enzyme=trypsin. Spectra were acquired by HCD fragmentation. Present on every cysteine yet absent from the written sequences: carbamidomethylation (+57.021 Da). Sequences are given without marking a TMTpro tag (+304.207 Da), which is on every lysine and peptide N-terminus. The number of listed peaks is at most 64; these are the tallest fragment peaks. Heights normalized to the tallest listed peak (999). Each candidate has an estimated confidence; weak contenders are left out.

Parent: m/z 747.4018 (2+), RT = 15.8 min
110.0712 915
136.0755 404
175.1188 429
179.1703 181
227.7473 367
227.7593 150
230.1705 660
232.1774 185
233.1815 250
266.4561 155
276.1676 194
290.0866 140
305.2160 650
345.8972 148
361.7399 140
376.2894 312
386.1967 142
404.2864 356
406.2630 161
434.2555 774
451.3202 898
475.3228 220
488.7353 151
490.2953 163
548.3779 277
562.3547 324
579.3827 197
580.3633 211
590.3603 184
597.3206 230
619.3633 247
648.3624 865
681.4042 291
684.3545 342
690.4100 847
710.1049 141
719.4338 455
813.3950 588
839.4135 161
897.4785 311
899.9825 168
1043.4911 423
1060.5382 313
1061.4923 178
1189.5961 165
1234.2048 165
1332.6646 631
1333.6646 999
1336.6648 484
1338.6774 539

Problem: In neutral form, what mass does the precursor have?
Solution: With 1.00728 as the proton mass, (m/z − 1.00728) × 2 = 1492.789 Da.

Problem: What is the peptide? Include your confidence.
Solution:
1. EYSETEK [99%]

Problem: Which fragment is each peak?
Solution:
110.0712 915 unassigned
136.0755 404 imm. Y
175.1188 429 unassigned
179.1703 181 unassigned
227.7473 367 unassigned
227.7593 150 unassigned
230.1705 660 unassigned
232.1774 185 unassigned
233.1815 250 unassigned
266.4561 155 unassigned
276.1676 194 unassigned
290.0866 140 unassigned
305.2160 650 intact tag
345.8972 148 unassigned
361.7399 140 unassigned
376.2894 312 unassigned
386.1967 142 unassigned
404.2864 356 unassigned
406.2630 161 a_1
434.2555 774 b_1
451.3202 898 y_1
475.3228 220 unassigned
488.7353 151 unassigned
490.2953 163 unassigned
548.3779 277 unassigned
562.3547 324 y_2-H2O
579.3827 197 unassigned
580.3633 211 y_2
590.3603 184 unassigned
597.3206 230 b_2
619.3633 247 unassigned
648.3624 865 unassigned
681.4042 291 y_3
684.3545 342 b_3
690.4100 847 unassigned
710.1049 141 unassigned
719.4338 455 unassigned
813.3950 588 b_4
839.4135 161 unassigned
897.4785 311 y_5
899.9825 168 unassigned
1043.4911 423 b_6
1060.5382 313 y_6
1061.4923 178 unassigned
1189.5961 165 unassigned
1234.2048 165 unassigned
1332.6646 631 unassigned
1333.6646 999 unassigned
1336.6648 484 unassigned
1338.6774 539 unassigned

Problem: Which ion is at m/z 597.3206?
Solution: The peak at m/z 597.3206 comes from b_2, that is, the first 2 residues (EY), charge 1+.